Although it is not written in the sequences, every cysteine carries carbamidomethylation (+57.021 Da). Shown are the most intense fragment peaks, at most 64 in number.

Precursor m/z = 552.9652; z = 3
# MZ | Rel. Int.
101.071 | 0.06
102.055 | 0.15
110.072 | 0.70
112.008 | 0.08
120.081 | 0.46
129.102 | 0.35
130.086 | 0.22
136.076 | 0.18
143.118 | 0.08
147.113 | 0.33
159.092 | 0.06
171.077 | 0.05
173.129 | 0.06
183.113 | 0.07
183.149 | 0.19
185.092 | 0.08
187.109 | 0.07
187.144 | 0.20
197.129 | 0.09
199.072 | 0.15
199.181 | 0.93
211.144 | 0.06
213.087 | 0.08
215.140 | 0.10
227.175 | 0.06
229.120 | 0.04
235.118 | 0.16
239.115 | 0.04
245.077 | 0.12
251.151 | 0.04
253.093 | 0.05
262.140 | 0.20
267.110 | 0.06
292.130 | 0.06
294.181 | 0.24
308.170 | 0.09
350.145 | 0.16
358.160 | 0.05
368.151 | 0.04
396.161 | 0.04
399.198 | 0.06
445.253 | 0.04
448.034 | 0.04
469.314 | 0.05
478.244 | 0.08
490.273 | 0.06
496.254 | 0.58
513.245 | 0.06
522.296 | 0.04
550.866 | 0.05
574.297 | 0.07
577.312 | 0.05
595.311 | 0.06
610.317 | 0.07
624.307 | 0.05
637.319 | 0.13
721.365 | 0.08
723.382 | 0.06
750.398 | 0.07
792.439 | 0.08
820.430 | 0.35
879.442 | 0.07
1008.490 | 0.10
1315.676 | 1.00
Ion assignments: 147.113 [y1]; 262.140 [y2]; 399.198 [y3]; 496.254 [y4]; 595.311 [y5]; 1008.490 [y8]; 1315.676 [y11]; 227.175 [b2]; 129.102 [y1-H2O]; 130.086 [y1-NH3]; 478.244 [y4-H2O]; 577.312 [y5-H2O]; 199.181 [a2]; 183.149 [internal PL-CO]; 185.092 [internal DP-CO]; 197.129 [internal VP]; 211.144 [internal PL]; 213.087 [internal DP]; 229.120 [internal ID]; 235.118 [internal PH]; 239.115 [internal HE-CO]; 251.151 [internal LH]; 253.093 [internal HD]; 267.110 [internal HE]; 350.145 [internal PHD]; 445.253 [internal PPLH]; 513.245 [internal HEFV]; 574.297 [internal PPLHE]; 721.365 [internal PPLHEF]; 723.382 [internal PLHEFV]; 102.055 [E immonium]; 110.072 [H immonium]; 120.081 [F immonium]
Sequence: LIDPPLHEFVPHDK - secure, 98%
Modifications: none; Precursor mass error: +4.0 ppm; Precursor neutral mass: 1655.874 Da; Order taken from the database: P4-L6, H7-F9
Likely co-fragmented peptide: GLHTVNSAELDEVFK, 3+, precursor 553.62. Ions: 294.181 [y2]; 308.170 [b3]; 522.296 [y4]; 637.319 [y5]; 750.398 [y6]; 879.442 [y7]

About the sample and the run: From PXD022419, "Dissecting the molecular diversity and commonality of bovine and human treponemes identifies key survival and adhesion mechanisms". Experimental condition: organism: Treponema pedis; material: cell pellet. Proteolysis: trypsin. Mass spectrometer used: Q Exactive.